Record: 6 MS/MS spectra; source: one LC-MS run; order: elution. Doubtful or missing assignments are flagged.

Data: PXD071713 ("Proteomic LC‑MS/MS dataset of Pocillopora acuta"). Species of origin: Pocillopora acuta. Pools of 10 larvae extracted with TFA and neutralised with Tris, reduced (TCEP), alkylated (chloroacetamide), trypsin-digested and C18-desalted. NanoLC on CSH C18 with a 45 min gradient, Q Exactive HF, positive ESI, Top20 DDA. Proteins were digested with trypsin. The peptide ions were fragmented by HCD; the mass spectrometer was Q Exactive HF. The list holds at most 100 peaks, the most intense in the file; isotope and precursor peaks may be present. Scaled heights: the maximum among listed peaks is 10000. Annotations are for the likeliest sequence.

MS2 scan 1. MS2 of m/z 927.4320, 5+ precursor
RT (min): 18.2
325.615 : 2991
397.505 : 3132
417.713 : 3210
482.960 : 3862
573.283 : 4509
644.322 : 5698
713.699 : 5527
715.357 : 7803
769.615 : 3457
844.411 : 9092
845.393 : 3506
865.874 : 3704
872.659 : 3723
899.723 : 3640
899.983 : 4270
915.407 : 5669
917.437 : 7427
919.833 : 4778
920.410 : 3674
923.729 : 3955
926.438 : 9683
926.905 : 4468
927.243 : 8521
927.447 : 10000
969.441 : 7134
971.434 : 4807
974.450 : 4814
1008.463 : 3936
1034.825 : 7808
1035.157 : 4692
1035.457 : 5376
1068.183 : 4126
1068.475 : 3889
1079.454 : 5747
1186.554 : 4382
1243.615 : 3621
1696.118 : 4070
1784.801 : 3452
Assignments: none made
Best candidate: no peptide assigned

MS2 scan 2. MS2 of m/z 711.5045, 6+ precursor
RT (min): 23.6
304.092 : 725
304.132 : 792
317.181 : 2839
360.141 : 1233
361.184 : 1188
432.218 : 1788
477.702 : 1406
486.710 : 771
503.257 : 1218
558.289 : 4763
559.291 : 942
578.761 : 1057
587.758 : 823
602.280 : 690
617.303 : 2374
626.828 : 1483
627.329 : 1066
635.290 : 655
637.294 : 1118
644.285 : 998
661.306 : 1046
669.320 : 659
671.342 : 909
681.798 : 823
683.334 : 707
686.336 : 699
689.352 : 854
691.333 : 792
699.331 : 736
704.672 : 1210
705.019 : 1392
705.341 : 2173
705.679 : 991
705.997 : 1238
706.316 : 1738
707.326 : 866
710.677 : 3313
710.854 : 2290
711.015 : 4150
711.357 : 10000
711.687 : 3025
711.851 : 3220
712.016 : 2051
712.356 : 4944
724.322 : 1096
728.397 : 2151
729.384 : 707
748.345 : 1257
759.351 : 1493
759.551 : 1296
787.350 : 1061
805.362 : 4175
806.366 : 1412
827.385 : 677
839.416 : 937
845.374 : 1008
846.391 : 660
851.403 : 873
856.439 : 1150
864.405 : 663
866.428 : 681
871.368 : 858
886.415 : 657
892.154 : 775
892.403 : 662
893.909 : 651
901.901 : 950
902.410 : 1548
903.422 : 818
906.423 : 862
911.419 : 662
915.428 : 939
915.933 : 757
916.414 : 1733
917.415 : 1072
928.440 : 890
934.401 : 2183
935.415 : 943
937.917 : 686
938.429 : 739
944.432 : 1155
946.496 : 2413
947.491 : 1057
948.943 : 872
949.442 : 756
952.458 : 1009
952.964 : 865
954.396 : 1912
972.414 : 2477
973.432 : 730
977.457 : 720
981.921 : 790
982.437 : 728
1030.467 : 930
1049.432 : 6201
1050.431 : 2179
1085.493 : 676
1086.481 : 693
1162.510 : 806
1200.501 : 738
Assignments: none made
Best candidate: no peptide assigned

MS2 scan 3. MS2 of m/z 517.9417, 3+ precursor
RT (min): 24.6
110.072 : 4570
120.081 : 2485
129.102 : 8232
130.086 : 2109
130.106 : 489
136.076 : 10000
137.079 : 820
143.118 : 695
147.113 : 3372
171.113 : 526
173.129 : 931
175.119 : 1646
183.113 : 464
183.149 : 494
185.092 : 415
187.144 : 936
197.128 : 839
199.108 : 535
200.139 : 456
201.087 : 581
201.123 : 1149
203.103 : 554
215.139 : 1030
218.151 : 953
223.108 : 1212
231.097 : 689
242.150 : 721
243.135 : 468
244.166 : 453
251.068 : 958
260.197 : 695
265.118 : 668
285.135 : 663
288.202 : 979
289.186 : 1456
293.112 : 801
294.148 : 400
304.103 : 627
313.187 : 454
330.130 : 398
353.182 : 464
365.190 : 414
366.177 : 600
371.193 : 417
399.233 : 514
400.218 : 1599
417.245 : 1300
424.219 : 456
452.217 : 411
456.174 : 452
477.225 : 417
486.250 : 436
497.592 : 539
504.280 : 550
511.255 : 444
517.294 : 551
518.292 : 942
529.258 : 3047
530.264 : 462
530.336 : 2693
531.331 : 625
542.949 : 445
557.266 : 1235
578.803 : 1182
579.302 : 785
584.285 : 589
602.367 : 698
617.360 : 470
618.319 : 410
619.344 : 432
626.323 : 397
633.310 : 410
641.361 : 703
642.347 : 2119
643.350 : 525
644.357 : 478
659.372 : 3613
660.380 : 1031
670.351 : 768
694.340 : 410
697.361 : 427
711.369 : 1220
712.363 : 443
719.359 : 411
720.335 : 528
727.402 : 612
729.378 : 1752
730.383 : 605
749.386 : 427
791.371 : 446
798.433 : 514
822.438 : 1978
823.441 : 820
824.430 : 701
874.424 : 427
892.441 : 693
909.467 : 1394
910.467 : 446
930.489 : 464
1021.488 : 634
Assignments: 147.113 (y1) | 218.151 (y2) | 289.186 (y3) | 417.245 (y4) | 530.336 (y5) | 659.372 (y6) | 822.438 (y7) | 909.467 (y8) | 200.139 (b2) | 400.218 (b4) | 529.258 (b5) | 642.347 (b6) | 729.378 (b7) | 365.190 (b7++) | 892.441 (b8) | 1021.488 (b9) | 129.102 (y1-H2O) | 130.086 (y1-NH3) | 201.123 (y2-NH3) | 399.233 (y4-H2O) | 641.361 (y6-H2O) | 183.113 (b2-NH3) | 711.369 (b7-H2O) | 712.363 (b7-NH3) | 874.424 (b8-H2O) | 694.340 (b13-NH3++) | 201.087 (AE internal) | 215.139 (EL-CO internal) | 242.150 (LQ internal) | 243.135 (EL internal) | 265.118 (YE-CO internal) | 293.112 (YE internal) | 313.187 (LQA internal) | 330.130 (EAE internal) | 353.182 (ELQ-H2O internal) | 371.193 (ELQ internal) | 136.076 (imm. Y) | 130.106 (y1-H2O iso1) | 137.079 (imm. Y iso1) | 530.264 (b5 iso1) | 643.350 (b6 iso1) | 660.380 (y6 iso1) | 730.383 (b7 iso1) | 823.441 (y7 iso1) | 910.467 (y8 iso1)
Best candidate: KAEAELSYELQAAK at M+1 (confidence 90%)
Monoisotopic mass: 1549.7988 Da

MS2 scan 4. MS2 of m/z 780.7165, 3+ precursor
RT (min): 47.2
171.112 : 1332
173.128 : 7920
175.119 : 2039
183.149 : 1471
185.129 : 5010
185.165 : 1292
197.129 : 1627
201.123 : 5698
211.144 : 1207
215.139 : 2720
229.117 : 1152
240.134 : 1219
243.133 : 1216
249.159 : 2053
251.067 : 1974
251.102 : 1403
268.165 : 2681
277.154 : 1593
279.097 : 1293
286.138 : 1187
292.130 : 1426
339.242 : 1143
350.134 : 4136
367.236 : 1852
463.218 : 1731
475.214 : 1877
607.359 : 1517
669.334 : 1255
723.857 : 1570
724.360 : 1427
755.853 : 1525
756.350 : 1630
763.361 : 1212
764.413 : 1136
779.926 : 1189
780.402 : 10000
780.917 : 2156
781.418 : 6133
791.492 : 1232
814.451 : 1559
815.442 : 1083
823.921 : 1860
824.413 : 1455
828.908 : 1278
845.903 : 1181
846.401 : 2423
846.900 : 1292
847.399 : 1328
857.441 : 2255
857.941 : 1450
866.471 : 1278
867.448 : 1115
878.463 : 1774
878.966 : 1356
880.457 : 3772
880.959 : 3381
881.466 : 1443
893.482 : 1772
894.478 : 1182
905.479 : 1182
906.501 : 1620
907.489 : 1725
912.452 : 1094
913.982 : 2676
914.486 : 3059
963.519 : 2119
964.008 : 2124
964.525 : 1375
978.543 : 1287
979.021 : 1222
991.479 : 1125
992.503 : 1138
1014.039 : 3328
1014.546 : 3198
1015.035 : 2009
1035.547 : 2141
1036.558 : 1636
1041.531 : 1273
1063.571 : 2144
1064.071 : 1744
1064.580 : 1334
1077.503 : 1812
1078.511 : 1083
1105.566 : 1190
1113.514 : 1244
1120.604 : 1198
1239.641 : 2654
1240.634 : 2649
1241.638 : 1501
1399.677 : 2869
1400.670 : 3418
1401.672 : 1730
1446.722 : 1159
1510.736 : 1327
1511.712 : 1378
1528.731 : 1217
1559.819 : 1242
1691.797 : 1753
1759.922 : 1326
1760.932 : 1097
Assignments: none made
Best candidate: unassigned

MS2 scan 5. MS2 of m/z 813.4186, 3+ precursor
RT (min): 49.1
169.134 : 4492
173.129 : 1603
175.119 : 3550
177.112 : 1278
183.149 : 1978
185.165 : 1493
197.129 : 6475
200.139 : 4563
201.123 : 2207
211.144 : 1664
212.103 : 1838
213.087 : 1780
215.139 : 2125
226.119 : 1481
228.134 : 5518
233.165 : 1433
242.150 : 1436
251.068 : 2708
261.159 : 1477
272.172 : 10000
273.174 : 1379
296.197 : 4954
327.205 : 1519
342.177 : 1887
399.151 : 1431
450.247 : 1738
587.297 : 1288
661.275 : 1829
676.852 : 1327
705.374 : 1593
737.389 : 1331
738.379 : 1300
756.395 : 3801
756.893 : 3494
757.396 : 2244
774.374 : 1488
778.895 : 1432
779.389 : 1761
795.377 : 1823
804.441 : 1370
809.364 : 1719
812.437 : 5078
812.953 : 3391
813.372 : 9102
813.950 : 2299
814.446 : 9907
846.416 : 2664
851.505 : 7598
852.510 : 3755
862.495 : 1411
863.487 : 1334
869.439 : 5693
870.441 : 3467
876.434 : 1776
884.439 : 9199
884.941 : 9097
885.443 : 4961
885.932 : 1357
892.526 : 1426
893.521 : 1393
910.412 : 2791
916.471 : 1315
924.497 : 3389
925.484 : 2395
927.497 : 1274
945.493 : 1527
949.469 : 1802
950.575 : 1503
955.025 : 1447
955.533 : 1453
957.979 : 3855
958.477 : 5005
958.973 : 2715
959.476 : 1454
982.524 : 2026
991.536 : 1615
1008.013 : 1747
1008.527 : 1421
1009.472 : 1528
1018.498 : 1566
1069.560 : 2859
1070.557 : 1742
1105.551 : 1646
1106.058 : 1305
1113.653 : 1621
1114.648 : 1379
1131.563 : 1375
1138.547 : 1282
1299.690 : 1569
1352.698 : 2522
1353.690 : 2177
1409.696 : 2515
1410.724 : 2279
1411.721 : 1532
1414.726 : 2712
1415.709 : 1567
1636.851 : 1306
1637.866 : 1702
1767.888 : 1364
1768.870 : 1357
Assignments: none made
Best candidate: no peptide assigned

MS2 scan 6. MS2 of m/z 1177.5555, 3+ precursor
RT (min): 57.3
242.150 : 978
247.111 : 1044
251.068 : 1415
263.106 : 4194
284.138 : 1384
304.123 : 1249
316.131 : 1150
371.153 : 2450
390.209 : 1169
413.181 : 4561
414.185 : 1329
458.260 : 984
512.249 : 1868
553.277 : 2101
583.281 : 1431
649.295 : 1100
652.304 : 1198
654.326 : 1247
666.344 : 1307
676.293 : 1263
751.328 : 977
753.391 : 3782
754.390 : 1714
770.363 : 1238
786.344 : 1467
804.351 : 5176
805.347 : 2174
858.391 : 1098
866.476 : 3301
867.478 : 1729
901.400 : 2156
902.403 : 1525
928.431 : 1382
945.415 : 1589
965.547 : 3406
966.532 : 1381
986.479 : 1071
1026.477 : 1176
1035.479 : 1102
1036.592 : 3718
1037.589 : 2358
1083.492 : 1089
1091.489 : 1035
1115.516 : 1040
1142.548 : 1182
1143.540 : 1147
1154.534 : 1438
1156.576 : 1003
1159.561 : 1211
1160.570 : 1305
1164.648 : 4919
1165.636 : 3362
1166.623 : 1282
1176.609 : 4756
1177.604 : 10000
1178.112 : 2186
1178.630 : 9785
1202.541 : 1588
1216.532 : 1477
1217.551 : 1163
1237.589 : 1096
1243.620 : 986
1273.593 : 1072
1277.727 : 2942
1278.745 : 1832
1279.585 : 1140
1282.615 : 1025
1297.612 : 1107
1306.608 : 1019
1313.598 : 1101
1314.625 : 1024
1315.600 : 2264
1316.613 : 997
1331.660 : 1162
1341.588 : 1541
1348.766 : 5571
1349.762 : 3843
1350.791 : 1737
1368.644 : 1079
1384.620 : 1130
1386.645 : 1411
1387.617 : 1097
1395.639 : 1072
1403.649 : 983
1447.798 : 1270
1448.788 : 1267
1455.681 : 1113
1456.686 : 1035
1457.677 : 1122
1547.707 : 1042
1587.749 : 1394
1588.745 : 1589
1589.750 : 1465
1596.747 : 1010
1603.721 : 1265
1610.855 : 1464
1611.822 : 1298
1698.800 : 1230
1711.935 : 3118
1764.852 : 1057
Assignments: none made
Best candidate: no peptide assigned